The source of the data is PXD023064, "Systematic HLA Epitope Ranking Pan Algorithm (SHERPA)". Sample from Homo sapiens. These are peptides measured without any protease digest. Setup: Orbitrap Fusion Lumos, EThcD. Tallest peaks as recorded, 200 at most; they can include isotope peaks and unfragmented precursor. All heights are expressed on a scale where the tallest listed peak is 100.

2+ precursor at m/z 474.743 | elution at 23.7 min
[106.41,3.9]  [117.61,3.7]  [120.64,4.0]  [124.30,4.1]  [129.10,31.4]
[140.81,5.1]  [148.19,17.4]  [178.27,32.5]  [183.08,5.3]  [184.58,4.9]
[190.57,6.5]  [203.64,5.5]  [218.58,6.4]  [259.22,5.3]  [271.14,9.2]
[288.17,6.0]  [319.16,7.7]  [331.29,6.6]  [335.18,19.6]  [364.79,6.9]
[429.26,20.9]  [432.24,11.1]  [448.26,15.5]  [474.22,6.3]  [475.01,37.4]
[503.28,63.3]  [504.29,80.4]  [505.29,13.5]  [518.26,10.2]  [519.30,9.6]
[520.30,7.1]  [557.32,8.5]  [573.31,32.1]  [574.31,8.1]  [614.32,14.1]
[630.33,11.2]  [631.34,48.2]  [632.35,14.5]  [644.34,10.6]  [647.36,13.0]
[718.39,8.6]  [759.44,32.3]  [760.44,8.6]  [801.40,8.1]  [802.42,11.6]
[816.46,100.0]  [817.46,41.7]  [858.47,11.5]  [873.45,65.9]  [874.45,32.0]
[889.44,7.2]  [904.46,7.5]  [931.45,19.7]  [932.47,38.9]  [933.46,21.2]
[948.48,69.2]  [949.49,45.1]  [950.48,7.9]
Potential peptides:
1) ETAQAIKGM 99%
Matched intensity: 56%; Organism: Homo sapiens; Measured neutral mass: 947.471 Da
Peak annotations:
- int(AQA), 271.14
- c3, 319.16
- y3, 335.18
- z4, 432.24
- y4, 448.26
- z5, 503.28
- z5+H, 504.29
- z5+H M+1, 505.29
- c5, 518.26
- y5, 519.30
- b6, 614.32
- y6-NH3, 630.33
- c6, 631.34
- z6+H, 632.35
- y6, 647.36
- y7, 718.39
- c7, 759.44
- y8-NH3, 802.42
- c8, 816.46
- c8 M+1, 817.46
- p, 948.48
- p M+1, 949.49